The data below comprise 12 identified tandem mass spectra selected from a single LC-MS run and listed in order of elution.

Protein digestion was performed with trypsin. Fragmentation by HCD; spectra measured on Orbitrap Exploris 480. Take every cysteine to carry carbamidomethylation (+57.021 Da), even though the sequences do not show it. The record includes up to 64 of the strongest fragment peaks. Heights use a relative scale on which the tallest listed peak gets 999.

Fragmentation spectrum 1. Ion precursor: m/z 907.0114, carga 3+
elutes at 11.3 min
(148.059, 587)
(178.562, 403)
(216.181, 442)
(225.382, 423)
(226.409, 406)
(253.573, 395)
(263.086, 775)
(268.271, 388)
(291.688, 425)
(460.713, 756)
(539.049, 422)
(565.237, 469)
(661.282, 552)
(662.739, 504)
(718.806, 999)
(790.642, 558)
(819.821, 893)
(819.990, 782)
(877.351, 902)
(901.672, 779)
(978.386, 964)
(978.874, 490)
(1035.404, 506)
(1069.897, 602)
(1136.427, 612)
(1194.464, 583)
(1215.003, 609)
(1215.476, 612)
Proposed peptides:
  RDRPEHEGADSADSDDSDNSDNADE (90%)
Intensity explained: 48%
Peak labels: 148.059 = y1+ | 263.086 = y2+ | 460.713 = b7++ | 661.282 = b12++ | 718.806 = b13++ | 819.821 = b15++ | 877.351 = b16++ | 978.386 = b18++ | 1035.404 = b19++ | 1069.897 = b20-H2O++ | 1136.427 = b21++

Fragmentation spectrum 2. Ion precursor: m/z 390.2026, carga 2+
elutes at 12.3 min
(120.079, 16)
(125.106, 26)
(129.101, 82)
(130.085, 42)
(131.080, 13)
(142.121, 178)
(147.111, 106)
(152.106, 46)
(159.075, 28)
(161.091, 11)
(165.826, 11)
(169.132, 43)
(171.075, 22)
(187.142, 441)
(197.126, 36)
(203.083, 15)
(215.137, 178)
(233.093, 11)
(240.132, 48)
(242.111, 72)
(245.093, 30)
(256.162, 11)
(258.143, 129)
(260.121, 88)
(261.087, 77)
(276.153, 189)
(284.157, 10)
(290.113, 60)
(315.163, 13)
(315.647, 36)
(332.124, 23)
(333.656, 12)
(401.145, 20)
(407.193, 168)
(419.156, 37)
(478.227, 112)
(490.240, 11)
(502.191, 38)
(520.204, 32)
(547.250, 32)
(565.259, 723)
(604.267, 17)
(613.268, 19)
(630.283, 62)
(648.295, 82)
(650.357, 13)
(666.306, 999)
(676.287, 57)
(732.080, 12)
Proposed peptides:
  ITSAMEK (99%)
Intensity explained: 83%
Peak labels: 129.101 = y1-H2O+ | 130.085 = y1-NH3+ | 131.080 = internal SA-CO | 147.111 = y1+ | 159.075 = internal SA | 187.142 = a2+ | 197.126 = b2-H2O+ | 203.083 = internal AM | 215.137 = b2+ | 233.093 = internal ME-CO | 242.111 = internal TSA-H2O | 258.143 = y2-H2O+ | 260.121 = internal TSA | 261.087 = internal ME | 276.153 = y2+ | 284.157 = b3-H2O+ | 290.113 = internal SAM | 332.124 = internal AME | 333.656 = y6++ | 407.193 = y3+ | 419.156 = internal SAME | 478.227 = y4+ | 547.250 = y5-H2O+ | 565.259 = y5+ | 648.295 = y6-H2O+ | 666.306 = y6+

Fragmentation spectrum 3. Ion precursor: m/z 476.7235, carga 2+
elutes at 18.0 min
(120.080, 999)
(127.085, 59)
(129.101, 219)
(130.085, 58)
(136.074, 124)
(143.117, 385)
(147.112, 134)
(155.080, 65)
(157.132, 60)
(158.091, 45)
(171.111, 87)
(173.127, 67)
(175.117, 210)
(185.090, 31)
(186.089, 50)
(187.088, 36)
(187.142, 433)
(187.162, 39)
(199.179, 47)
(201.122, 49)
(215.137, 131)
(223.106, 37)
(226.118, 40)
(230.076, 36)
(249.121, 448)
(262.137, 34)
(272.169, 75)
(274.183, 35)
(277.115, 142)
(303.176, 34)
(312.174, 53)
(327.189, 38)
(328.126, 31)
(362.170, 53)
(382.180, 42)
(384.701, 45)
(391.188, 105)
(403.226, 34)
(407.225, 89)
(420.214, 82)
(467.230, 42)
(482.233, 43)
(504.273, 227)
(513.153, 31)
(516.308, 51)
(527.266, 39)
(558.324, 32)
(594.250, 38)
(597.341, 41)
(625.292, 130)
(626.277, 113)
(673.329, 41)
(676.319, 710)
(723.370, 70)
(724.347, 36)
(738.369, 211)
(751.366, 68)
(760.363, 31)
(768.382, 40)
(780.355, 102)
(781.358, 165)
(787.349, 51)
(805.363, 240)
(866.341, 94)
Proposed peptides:
  FEGDISER (98%)
Intensity explained: 44%
Peak labels: 120.080 = Imm-F | 158.091 = y1-NH3+ | 173.127 = internal IS-CO | 175.117 = y1+ | 201.122 = internal IS | 249.121 = a2+ | 277.115 = b2+ | 391.188 = y3+ | 504.273 = y4+ | 676.319 = y6+ | 787.349 = y7-H2O+ | 805.363 = y7+

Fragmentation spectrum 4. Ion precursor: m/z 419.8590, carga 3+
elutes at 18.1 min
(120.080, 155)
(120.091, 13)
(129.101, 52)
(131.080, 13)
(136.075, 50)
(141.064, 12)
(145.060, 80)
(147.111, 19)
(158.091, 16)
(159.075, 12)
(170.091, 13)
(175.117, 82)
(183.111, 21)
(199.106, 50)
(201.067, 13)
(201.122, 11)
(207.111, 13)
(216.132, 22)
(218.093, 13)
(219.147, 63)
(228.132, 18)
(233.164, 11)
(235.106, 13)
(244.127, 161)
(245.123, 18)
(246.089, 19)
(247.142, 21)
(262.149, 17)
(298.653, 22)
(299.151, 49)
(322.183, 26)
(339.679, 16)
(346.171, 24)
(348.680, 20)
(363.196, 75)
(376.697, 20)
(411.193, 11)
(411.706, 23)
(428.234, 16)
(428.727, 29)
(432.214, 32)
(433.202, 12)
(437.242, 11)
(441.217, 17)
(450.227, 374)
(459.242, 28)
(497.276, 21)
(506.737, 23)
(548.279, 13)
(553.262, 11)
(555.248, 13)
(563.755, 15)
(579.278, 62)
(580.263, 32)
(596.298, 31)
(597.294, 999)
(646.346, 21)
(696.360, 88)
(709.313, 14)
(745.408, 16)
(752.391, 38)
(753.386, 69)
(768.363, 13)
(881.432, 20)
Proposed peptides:
  MNMEGVHHFR (99%)
Intensity explained: 20%
Peak labels: 120.080 = Imm-F | 158.091 = y1-NH3+ | 175.117 = y1+ | 218.093 = a2+ | 246.089 = b2+ | 298.653 = y4++ | 322.183 = y2+ | 339.679 = y5-NH3++ | 376.697 = y6++ | 432.214 = y7-H2O++ | 441.217 = y7++ | 459.242 = y3+ | 506.737 = y8++ | 555.248 = y9-NH3++ | 563.755 = y9++ | 579.278 = y4-NH3+ | 596.298 = y4+ | 752.391 = y6+ | 881.432 = y7+

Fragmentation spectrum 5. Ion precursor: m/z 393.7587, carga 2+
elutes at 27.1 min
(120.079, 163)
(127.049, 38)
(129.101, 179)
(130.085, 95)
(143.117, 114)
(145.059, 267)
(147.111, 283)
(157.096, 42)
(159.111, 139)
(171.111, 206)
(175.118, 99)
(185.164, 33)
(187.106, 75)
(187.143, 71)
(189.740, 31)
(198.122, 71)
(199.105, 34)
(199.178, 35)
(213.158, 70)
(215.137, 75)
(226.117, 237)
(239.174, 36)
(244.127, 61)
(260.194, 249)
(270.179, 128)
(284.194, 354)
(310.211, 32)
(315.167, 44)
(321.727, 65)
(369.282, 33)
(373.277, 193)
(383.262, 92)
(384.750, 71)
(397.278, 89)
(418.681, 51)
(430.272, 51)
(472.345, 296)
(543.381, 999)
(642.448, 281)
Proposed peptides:
  GSVAVLIK (99%)
Intensity explained: 85%
Peak labels: 127.049 = b2-H2O+ | 129.101 = y1-H2O+ | 130.085 = y1-NH3+ | 143.117 = internal VA-CO | 145.059 = b2+ | 147.111 = y1+ | 159.111 = internal SV-CO | 171.111 = internal VA | 185.164 = internal VL-CO | 187.106 = internal SV | 213.158 = internal VL | 226.117 = b3-H2O+ | 244.127 = b3+ | 260.194 = y2+ | 270.179 = internal VAV | 284.194 = internal AVL | 315.167 = b4+ | 321.727 = y6++ | 373.277 = y3+ | 383.262 = internal VAVL | 384.750 = parent-H2O++ | 397.278 = internal AVLI | 472.345 = y4+ | 543.381 = y5+ | 642.448 = y6+

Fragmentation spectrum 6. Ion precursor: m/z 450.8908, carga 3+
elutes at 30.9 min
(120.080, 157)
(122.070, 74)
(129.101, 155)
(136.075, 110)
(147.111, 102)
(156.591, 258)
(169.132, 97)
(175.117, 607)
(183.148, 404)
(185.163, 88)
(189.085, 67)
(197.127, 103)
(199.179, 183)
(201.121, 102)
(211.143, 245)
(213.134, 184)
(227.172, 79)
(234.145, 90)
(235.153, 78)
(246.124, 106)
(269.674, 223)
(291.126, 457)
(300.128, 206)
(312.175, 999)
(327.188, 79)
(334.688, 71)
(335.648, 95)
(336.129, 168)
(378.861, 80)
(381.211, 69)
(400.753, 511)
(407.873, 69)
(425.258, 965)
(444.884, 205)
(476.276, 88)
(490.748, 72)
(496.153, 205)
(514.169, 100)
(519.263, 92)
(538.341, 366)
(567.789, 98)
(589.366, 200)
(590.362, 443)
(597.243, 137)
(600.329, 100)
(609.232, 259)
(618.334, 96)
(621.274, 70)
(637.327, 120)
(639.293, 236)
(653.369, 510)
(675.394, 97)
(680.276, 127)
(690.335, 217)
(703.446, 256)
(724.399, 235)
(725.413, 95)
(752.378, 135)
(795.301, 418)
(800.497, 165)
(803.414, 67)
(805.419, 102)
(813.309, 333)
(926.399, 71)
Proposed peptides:
  ESHCLADLLHR (99%)
Intensity explained: 54%
Peak labels: 156.591 = y2++ | 175.117 = y1+ | 189.085 = a2+ | 199.179 = internal LL-CO | 213.134 = y3++ | 227.172 = internal LL | 269.674 = y4++ | 312.175 = y2+ | 327.188 = y5++ | 336.129 = b3-H2O+ | 378.861 = y9+++ | 407.873 = y10+++ | 425.258 = y3+ | 444.884 = parent-H2O+++ | 490.748 = y8-NH3++ | 496.153 = b4-H2O+ | 514.169 = b4+ | 538.341 = y4+ | 567.789 = y9++ | 609.232 = b5-H2O+ | 653.369 = y5+ | 680.276 = b6-H2O+ | 724.399 = y6+ | 795.301 = b7-H2O+ | 813.309 = b7+ | 926.399 = b8+

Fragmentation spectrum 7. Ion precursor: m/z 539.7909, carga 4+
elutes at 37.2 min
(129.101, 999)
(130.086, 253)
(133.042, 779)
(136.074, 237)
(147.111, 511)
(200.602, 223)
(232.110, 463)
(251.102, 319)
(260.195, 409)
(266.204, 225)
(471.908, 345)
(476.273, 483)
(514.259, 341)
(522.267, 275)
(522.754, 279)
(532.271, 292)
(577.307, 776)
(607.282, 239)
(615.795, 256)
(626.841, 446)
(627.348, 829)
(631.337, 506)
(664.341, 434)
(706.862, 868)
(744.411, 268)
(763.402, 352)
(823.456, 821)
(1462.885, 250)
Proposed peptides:
  VPYGTLLCVSDKPLHSEIK (90%)
Intensity explained: 64%
Peak labels: 129.101 = y1-H2O+ | 130.086 = y1-NH3+ | 133.042 = Imm-C(cam) | 136.074 = Imm-Y | 147.111 = y1+ | 260.195 = y2+ | 476.273 = y4+ | 532.271 = internal PYGTL | 577.307 = y10++ | 626.841 = y11++ | 631.337 = b6+ | 706.862 = y12++ | 744.411 = b7+ | 763.402 = y13++ | 823.456 = y7+

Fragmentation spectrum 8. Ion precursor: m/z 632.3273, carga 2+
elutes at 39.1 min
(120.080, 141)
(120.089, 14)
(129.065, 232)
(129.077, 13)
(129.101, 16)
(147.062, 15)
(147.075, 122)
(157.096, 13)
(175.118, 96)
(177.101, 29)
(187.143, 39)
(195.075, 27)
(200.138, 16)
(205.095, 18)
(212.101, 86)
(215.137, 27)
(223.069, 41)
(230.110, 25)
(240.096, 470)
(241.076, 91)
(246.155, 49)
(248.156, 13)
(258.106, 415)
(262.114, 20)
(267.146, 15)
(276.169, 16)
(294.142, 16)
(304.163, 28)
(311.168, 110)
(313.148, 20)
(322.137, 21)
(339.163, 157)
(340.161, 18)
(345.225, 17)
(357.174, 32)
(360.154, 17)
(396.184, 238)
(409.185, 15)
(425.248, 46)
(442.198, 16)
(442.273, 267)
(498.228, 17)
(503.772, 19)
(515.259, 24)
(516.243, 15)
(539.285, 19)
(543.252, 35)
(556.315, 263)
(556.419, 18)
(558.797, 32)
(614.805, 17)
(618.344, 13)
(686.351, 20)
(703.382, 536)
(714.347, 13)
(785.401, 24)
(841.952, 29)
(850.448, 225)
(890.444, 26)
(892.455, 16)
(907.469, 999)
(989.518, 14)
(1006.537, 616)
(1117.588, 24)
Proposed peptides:
  EQVGFFNPVAR (99%)
Intensity explained: 83%
Peak labels: 120.080 = Imm-F | 129.101 = internal VG-CO | 157.096 = internal VG | 175.118 = y1+ | 177.101 = internal GF-CO | 205.095 = internal GF | 212.101 = internal NP | 230.110 = a2+ | 240.096 = b2-H2O+ | 246.155 = y2+ | 258.106 = b2+ | 262.114 = internal FN | 304.163 = internal VGF | 311.168 = internal NPV | 339.163 = b3-H2O+ | 345.225 = y3+ | 357.174 = b3+ | 396.184 = b4-H2O+ | 409.185 = internal FFN | 425.248 = y4-NH3+ | 442.273 = y4+ | 503.772 = y9++ | 539.285 = y5-NH3+ | 543.252 = b5-H2O+ | 556.315 = y5+ | 686.351 = y6-NH3+ | 703.382 = y6+ | 850.448 = y7+ | 890.444 = y8-NH3+ | 907.469 = y8+ | 989.518 = y9-NH3+ | 1006.537 = y9+

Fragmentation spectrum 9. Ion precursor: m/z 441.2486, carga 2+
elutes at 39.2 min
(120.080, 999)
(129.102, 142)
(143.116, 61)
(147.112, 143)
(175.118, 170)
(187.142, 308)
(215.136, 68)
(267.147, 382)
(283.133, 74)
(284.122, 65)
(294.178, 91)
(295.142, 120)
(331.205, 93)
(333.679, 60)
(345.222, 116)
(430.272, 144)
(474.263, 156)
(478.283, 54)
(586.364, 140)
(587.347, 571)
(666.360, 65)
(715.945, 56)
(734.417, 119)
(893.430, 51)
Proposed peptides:
  FFLEVAR (99%)
Intensity explained: 64%
Peak labels: 120.080 = Imm-F | 175.118 = y1+ | 267.147 = a2+ | 294.178 = y5++ | 295.142 = b2+ | 345.222 = y3+ | 474.263 = y4+ | 587.347 = y5+ | 734.417 = y6+

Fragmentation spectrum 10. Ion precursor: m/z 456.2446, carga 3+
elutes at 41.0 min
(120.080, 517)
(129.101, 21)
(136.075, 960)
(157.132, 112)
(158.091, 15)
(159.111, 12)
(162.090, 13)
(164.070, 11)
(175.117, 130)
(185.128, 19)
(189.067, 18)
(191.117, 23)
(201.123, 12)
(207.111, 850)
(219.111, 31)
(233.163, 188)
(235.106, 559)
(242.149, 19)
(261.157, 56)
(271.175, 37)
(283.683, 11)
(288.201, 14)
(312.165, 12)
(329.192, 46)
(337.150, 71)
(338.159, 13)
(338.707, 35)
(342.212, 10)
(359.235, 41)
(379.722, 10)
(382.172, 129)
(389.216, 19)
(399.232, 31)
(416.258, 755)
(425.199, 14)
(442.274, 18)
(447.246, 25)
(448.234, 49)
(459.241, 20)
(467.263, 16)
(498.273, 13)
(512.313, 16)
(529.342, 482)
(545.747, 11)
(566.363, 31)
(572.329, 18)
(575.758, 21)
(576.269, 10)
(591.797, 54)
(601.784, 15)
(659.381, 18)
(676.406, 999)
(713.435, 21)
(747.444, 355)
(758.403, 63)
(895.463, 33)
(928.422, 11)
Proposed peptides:
  AIGMVHWIFHR (90%)
Intensity explained: 15%
Peak labels: 120.080 = Imm-F | 157.132 = a2+ | 158.091 = y1-NH3+ | 175.117 = y1+ | 185.128 = b2+ | 242.149 = b3+ | 448.234 = y6++ | 459.241 = y3+ | 572.329 = y4+ | 591.797 = y9++ | 758.403 = y5+ | 895.463 = y6+

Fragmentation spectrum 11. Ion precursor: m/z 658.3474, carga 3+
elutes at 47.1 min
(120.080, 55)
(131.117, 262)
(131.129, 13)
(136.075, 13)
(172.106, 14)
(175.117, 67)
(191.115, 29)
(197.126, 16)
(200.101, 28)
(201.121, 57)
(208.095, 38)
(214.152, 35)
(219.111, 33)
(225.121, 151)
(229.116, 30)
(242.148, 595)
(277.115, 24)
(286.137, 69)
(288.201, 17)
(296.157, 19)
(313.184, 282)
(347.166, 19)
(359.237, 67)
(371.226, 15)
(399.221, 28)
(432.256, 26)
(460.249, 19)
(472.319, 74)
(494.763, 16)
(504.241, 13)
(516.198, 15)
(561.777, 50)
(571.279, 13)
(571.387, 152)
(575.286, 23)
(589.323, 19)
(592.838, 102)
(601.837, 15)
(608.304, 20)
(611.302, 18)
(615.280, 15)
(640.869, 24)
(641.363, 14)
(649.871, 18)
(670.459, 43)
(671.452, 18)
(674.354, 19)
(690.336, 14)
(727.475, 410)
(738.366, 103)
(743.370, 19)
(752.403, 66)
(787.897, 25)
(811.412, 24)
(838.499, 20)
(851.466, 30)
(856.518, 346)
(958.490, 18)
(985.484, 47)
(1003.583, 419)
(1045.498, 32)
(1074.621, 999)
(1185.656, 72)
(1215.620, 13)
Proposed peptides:
  DLGLVPYGISFHVGSQQR (90%)
Intensity explained: 12%
Peak labels: 120.080 = Imm-F | 136.075 = Imm-Y | 175.117 = y1+ | 201.121 = a2+ | 229.116 = b2+ | 286.137 = b3+ | 371.226 = a4+ | 399.221 = b4+ | 571.279 = y10-NH3++ | 575.286 = y5+ | 608.304 = y11++ | 674.354 = y6+ | 738.366 = y13++ | 787.897 = y14++ | 811.412 = y7+ | 958.490 = y8+ | 1045.498 = y9+ | 1215.620 = y11+
Probably co-isolated: LQAFEGVVIAIR (2+, m/z 658.39): 242.148 = b2+ | 288.201 = y2+ | 313.184 = b3+ | 359.237 = y3+ | 460.249 = b4+ | 472.319 = y4+ | 571.387 = y5+ | 670.459 = y6+ | 727.475 = y7+ | 856.518 = y8+ | 1003.583 = y9+ | 1074.621 = y10+

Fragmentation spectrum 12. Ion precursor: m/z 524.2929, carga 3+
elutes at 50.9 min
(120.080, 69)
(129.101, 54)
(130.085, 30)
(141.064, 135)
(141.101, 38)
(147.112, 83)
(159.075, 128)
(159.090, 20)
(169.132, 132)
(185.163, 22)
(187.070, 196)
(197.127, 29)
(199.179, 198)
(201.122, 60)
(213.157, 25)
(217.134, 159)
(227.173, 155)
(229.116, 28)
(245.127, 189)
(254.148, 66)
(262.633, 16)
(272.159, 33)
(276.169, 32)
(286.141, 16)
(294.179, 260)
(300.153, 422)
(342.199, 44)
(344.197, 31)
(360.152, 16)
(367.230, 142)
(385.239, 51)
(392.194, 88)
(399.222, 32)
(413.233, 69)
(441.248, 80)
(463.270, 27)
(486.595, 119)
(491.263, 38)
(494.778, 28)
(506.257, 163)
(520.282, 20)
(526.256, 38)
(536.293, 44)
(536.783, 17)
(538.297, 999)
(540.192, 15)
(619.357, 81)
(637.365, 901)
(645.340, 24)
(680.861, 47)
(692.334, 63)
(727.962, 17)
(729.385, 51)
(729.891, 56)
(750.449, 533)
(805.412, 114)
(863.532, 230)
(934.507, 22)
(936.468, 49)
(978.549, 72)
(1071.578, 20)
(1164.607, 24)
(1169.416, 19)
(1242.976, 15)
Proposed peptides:
  LPAAFHGDLIELFK (90%)
Intensity explained: 13%
Peak labels: 120.080 = Imm-F | 129.101 = y1-H2O+ | 130.085 = y1-NH3+ | 147.112 = y1+ | 276.169 = y2-H2O+ | 294.179 = y2+ | 486.595 = y13+++ | 536.293 = y9++ | 645.340 = y11++ | 680.861 = y12++ | 729.385 = y13++ | 729.891 = y13++ isotope | 934.507 = y8+ | 1071.578 = y9+ | 1164.607 = b11+